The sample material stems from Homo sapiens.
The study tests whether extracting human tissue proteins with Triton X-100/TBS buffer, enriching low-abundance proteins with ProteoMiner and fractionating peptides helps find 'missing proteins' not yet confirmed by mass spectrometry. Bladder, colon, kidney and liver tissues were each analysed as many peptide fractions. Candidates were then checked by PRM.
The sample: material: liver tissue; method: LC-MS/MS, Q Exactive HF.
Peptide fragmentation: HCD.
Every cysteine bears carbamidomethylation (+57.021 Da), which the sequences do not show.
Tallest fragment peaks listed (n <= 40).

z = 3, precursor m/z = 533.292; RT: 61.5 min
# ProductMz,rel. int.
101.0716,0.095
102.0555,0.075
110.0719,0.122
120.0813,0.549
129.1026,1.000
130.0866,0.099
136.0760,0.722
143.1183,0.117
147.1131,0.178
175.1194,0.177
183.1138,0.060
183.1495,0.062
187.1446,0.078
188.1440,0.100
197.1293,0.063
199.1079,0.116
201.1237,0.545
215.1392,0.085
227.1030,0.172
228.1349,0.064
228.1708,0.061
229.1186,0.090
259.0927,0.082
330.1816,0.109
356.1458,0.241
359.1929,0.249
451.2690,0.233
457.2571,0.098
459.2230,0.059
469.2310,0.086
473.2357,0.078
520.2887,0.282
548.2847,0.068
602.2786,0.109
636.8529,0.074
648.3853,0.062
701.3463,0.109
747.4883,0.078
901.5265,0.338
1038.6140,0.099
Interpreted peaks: [(175.1194, "y1 +R"), (520.2887, "y4 +PFT"), (648.3853, "y5 +K"), (901.5265, "y8 +PGV"), (451.2690, "y8^2"), (636.8529, "y11^2 +EEL"), (457.2571, "y12^3 +P"), (229.1186, "b2 +DL"), (201.1237, "a2"), (356.1458, "internal PEE"), (469.2310, "internal LPEE"), (102.0555, "E immonium"), (120.0813, "F immonium")]
Call: DLPEELPGVKPFTR
Probability correct: 90%
Alternatives: -
PTMs: none; Elemental formula: C73H116N18O22; Monoisotopic mass: 1596.8512 Da; Intensity explained: 40%; Cleavages seen: 6 of 13; Protein: Methylmalonyl-CoA mutase, mitochondrial (MMUT, P22033)